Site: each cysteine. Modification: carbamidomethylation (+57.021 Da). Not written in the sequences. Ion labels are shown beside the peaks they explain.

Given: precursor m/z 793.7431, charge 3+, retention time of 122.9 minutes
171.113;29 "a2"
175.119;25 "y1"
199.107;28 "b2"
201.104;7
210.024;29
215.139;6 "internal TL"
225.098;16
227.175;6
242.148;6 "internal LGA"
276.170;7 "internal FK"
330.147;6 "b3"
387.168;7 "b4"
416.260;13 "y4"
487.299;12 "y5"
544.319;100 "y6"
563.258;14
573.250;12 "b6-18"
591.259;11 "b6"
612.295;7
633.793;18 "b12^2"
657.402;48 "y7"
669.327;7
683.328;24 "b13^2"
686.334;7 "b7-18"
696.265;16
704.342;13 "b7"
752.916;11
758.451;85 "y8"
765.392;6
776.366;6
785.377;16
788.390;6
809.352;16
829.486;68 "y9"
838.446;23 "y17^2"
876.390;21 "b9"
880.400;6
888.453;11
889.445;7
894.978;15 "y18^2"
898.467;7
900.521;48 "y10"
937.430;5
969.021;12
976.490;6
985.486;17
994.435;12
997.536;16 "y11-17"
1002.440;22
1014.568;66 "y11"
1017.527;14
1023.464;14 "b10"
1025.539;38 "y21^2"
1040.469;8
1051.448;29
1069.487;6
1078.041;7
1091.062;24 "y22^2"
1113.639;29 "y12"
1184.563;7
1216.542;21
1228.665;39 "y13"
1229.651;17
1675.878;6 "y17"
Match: TPMGGFLGDFKDVNAATLGAAAVR (99%)
Modified residues: none
Molecular formula: C105H167N29O32S
Explained intensity: 70%
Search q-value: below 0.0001
Observed mass: 2378.207 Da
Residues whose order the peaks leave open: T1-P2, G5-F6, G8-D9, A21-V23

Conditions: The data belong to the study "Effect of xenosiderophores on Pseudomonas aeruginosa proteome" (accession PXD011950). The sample originates from Pseudomonas aeruginosa PAO1. Sample details: strain: PAO1; material: cell lysate; medium: iron-starvation medium. The enzyme used for digestion was trypsin. Analysis was carried out on Q Exactive.